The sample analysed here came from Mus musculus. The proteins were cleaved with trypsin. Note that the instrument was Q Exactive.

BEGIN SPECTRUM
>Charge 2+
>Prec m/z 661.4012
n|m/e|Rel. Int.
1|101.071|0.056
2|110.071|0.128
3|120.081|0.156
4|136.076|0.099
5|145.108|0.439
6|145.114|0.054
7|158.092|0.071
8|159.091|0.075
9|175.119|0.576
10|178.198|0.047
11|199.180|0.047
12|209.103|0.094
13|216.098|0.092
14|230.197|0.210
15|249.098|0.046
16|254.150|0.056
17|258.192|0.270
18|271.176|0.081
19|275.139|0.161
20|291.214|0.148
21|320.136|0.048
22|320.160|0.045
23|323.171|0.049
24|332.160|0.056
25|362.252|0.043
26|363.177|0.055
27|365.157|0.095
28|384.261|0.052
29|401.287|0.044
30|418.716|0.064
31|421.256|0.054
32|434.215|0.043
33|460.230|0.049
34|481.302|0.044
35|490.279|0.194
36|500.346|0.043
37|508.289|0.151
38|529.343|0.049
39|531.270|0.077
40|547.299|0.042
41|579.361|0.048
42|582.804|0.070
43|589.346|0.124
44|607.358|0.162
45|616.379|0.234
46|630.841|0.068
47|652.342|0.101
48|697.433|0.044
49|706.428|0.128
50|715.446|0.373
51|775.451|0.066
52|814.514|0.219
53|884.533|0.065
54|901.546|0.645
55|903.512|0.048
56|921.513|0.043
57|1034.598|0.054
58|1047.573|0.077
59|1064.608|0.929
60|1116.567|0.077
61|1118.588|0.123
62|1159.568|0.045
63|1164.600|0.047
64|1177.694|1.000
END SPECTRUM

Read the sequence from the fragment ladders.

The precursor sits at m/z 661.4012 with charge 2+, so the neutral mass is 1320.788 Da.

In the y series, reading runs from the C-terminus and begins at water plus a proton (19.018):
y1 175.119: +156.101 = R
y3 401.287: +226.168 = tentatively L/I + L/I
y4 529.343: +128.056 = Q
y5 616.379: +87.036 = S
y6 715.446: +99.067 = V
y7 814.514: +99.068 = V
y8 901.546: +87.032 = S
y9 1064.608: +163.062 = Y
Last y -> MH+ (whole peptide): 257.19 = L/I with the terminal +144.10

b ions read from the N-terminal end; the starting point is a proton (1.007):
b1 258.192: +257.185 = L/I with the terminal +144.10
b2 421.256: +163.064 = Y
b3 508.289: +87.033 = S
b4 607.358: +99.069 = V
b5 706.428: +99.070 = V
b7 921.513: +215.085 = a gap consistent with N + T, or Q + S
b8 1034.598: +113.085 = L/I
MH+ minus water minus the last b ion: 269.19 = a gap consistent with L/I + R

b 1034.598 plus y 175.119 differs from the neutral mass plus two protons by 113.09 = L/I

The peptide in the match is [+144.1021]-LYSVVSQLIR, at 1320.789 Da by calculation. Telling L from I takes more than these masses.

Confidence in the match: very high
Fragment annotation:
y9: 1064.61
y8: 901.55
y1: 175.12
cleaved tag: 145.11
y6: 715.45
b1: 258.19
y5: 616.38
y7: 814.51
a1: 230.20
b3-H2O: 490.28
b4: 607.36
b3: 508.29
b5: 706.43
b4-H2O: 589.35
Imm-Y: 136.08
int. SQ: 216.10
y2-NH3: 271.18
y9-NH3: 1047.57
y1-NH3: 158.09
b6-H2O: 775.45
Imm-Q: 101.07
b2: 421.26
b8: 1034.60
y3-NH3: 384.26
y4: 529.34
a4: 579.36
b7-H2O: 903.51
y6-H2O: 697.43
y3: 401.29
b7: 921.51